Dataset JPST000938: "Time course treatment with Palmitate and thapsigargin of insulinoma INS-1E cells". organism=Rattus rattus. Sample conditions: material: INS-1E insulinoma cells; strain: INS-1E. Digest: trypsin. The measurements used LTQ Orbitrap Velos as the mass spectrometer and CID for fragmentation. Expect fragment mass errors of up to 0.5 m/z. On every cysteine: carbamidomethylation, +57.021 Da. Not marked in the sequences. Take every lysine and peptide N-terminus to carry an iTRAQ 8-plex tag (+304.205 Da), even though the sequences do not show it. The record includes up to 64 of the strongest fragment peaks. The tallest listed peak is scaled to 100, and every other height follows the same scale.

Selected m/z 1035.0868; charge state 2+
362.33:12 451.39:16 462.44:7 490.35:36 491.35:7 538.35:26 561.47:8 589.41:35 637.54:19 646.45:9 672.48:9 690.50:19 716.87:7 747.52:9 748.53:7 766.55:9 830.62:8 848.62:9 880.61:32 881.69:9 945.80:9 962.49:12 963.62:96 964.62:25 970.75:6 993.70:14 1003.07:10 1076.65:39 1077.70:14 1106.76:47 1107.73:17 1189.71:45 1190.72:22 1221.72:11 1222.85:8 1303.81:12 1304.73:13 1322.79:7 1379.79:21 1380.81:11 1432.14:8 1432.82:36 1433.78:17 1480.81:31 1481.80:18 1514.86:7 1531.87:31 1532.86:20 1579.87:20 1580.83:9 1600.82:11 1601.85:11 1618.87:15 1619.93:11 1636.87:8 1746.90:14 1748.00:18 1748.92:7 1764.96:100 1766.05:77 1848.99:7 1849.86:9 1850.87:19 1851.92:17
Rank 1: GQVTGTDLINEVSK (confident, 99%)
Chemical formula: C75[13C]14H153N23[15N]2O30 | Mass error: -1.7 ppm | Matched intensity: 72% | Cleavages seen: 13 of 13 | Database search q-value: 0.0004 | Protein: Sterol-4-alpha-carboxylate 3-dehydrogenase, decarboxylating (Nsdhl, Q5PPL3) | Neutral mass: 2068.159 Da | Order taken from the database: none
Marked peaks:
b7+ 963.62
y7+ 1106.76
b9+ 1189.71
b8+ 1076.65
b2+ 490.35
b11+ 1432.82
b3+ 589.41
y5+ 880.61
b12+ 1531.87
y11+ 1480.81
y2+ 538.35
b7+ isotope 964.62
b9+ isotope 1190.72
y10+ 1379.79
y12+ 1579.87
b12+ isotope 1532.86
y3+ 637.54
b4+ 690.50
y11+ isotope 1481.80
y7+ isotope 1107.73
b11+ isotope 1433.78
y1+ 451.39
b13+ 1618.87
b8+ isotope 1077.70
y6+ 993.70
y9-H2O+ 1304.73
b1+ 362.33
b10+ 1303.81
y8+ 1221.72
b13+ isotope 1619.93
b13-H2O+ 1600.82
y10+ isotope 1380.81
b4-H2O+ 672.48
b6+ 848.62
y4+ 766.55
y5+ isotope 881.69
y12+ isotope 1580.83
b5+ 747.52
b6-H2O+ 830.62
a3+ 561.47
y8+ isotope 1222.85
a2+ 462.44
b2+ isotope 491.35
y9+ 1322.79
b12-NH3+ 1514.86